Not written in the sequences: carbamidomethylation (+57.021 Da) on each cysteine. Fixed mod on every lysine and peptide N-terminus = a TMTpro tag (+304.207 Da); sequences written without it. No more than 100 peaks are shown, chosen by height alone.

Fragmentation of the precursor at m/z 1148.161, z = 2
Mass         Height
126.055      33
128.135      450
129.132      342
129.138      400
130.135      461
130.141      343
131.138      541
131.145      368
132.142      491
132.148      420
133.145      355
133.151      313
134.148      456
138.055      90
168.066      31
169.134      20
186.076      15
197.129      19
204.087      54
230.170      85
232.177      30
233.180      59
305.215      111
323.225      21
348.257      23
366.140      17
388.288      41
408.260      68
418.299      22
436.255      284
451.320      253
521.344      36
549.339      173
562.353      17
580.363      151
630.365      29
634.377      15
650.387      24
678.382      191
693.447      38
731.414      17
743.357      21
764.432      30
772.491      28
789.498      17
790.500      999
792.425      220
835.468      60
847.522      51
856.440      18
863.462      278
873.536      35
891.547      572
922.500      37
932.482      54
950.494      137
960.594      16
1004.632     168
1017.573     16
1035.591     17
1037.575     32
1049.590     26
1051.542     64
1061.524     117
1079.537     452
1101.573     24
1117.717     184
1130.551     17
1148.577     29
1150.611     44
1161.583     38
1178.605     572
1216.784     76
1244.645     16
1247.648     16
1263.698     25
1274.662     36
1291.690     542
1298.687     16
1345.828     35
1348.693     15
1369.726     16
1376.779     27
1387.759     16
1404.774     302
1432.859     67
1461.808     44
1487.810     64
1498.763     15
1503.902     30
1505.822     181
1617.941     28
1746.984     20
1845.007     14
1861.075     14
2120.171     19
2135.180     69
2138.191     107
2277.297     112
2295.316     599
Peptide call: MIENASEVLITPLEK
Conf.: firm, 99%
Close rivals: none
Modifications: only the fixed ones
Formula: C90[13C]14H177N19[15N]4O31S
Calculated monoisotopic mass: 2294.3053 Da
Protein: Rho GTPase-activating protein 26 (Arhgap26, A0A8I6APL5)
Species: Rattus norvegicus
Observed mass: 2294.307 Da
Residues the ladder does not order: none
Matched peaks:
451.320	y1
580.363	y2
693.447	y3
790.500	y4
891.547	y5
1004.632	y6
1117.717	y7
1216.784	y8
1345.828	y9
1432.859	y10
1503.902	y11
1617.941	y12
1746.984	y13
436.255	b1
549.339	b2
678.382	b3
792.425	b4
863.462	b5
950.494	b6
1079.537	b7
1178.605	b8
1291.690	b9
1404.774	b10
1505.822	b11
1845.007	b14
562.353	y2-H2O
772.491	y4-H2O
873.536	y5-H2O
932.482	b6-H2O
1061.524	b7-H2O
1161.583	b8-NH3
1274.662	b9-NH3
1387.759	b10-NH3
1487.810	b11-H2O
408.260	a1
521.344	a2
650.387	a3
764.432	a4
835.468	a5
922.500	a6
1051.542	a7
1150.611	a8
1263.698	a9
1376.779	a10
2295.316	precursor
305.215	whole tag
128.135	reporter
129.132	reporter
129.138	reporter
130.135	reporter
130.141	reporter
131.138	reporter
131.145	reporter
132.142	reporter
132.148	reporter
133.145	reporter
133.151	reporter
134.148	reporter

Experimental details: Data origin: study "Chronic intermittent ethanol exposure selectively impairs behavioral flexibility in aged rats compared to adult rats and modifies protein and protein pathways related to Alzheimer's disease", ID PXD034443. The sample under study is from Rattus norvegicus. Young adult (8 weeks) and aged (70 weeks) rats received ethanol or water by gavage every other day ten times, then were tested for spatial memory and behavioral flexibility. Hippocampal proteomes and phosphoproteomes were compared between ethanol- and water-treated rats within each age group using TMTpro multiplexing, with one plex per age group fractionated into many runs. Sample details: material: hippocampus; time: aged (70 weeks old at start); tmt mix: ethanol gavage and water gavage rats; fraction: 3. The proteins had been digested by trypsin. Source instrument: Q Exactive HF.